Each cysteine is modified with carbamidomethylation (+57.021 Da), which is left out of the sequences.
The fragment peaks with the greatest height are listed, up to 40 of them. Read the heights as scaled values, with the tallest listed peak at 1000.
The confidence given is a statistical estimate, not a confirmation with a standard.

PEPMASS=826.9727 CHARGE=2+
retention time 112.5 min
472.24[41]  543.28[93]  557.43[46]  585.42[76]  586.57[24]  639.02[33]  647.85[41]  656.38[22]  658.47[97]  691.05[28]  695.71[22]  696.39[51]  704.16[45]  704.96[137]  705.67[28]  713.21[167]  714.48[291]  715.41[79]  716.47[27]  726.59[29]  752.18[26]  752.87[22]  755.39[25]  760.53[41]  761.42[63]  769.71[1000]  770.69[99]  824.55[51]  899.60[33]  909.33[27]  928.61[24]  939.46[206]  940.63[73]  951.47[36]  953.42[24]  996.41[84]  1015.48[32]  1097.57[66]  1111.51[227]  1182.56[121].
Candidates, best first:
  DLPVGRSVDEALRLL - 0.99
Mods: none | Chemical formula: C72H125N21O23 | Calculated monoisotopic mass: 1651.9257 Da | Precursor error: +3.1 ppm | Intensity explained: 65% | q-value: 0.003 | Protein: Peroxiredoxin tpx1 (tpx1, O74887) | Organism: Schizosaccharomyces pombe | Order not fixed by the main ion series: P3-R6, A11-R13
Labelled peaks:
585.42: y5
704.96: b13 2+
713.21: y13 2+
714.48: y6
715.41: y6 13C
769.71: y14 2+
824.55: b8
928.61: y8
939.46: b9
940.63: b9 13C
1015.48: y9
1111.51: a11

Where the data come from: The sample was taken from Schizosaccharomyces pombe OY26. Sample details: strain: oy26; material: whole cell lysate; extract: in-gel digest with AspN. Enzyme: Asp-N. Data were collected with CID fragmentation on LTQ Orbitrap Elite. Fragments were measured at unit resolution, so match them within 0.5 m/z.